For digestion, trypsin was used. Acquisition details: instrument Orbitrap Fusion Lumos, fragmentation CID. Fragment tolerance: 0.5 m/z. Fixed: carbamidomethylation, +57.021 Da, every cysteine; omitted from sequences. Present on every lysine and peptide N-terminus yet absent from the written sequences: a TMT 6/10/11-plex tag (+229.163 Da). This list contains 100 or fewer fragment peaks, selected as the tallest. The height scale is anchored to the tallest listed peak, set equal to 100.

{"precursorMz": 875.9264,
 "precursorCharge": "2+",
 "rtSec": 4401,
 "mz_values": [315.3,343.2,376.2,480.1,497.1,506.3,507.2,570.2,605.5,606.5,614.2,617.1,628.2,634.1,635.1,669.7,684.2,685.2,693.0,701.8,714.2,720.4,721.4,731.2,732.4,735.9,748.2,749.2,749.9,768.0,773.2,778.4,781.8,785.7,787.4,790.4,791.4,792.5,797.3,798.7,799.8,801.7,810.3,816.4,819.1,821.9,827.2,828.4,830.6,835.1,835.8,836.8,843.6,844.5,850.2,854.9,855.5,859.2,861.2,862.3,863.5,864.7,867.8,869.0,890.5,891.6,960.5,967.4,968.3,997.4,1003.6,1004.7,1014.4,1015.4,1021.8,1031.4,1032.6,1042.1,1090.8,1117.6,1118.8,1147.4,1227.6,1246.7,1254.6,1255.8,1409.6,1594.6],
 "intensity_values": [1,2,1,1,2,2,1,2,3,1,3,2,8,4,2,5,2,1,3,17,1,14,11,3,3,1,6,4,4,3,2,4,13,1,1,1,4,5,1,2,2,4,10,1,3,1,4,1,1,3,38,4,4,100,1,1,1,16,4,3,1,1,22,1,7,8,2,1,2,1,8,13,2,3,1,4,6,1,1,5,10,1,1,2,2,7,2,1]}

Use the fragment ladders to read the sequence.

The uncharged mass of the precursor at m/z 875.9264 (2+) is 1749.838 Da.

With water plus a proton (19.018) as the starting point, the y ladder from the C-terminus reads:
y 634.1: +615.1 = an open gap
y 748.2: +114.1 = N
y 861.2: +113.0 = L/I
y 1031.4: +170.2 = tentatively A + V, or G + L/I, order unknown
Step from the final y ion to the whole peptide (MH+): 719.4 = an open gap

Starting from a proton (1.007), the b series reads from the N-terminus:
b1 343.2: +342.2 = L/I with the terminal +229.16
b2 506.3: +163.1 = Y
b3 605.5: +99.2 = V
b4 720.4: +114.9 = D
b5 791.4: +71.0 = A
b6 890.5: +99.1 = V
b7 1003.6: +113.1 = L/I
b8 1117.6: +114.0 = N
From the last b ion up to MH+ less water: 615.2 = an open gap

Reading, N- to C-terminus: LYVDAVLN[615.1] (unresolved stretches are given as masses). Leu and Ile weigh the same, so both are written L.

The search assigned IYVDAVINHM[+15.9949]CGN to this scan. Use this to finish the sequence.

615.1 Da is HM[+15.9949]C[+57.0215]GN, whose residues add up to 615.189.
Its calculated mass is 1749.838 Da, and the precursor gives 1749.838.

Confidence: 99%
Peak assignments: y5 = 634.1, y6 +N = 748.2, y7 +I = 861.2, y9 +AV = 1031.4, b1 +I = 343.2, b2 +Y = 506.3, b3 +V = 605.5, b4 +D = 720.4, b5 +A = 791.4, b6 +V = 890.5, b7 +I = 1003.6, b8 +N = 1117.6, b9++ +H = 628.2, b10++ +M[+15.9949] = 701.8, b11++ +C = 781.8, b12++ +G = 810.3, y6-NH3 = 731.2, p-NH3++ = 867.8, b2 iso1 = 507.2, b3 iso1 = 606.5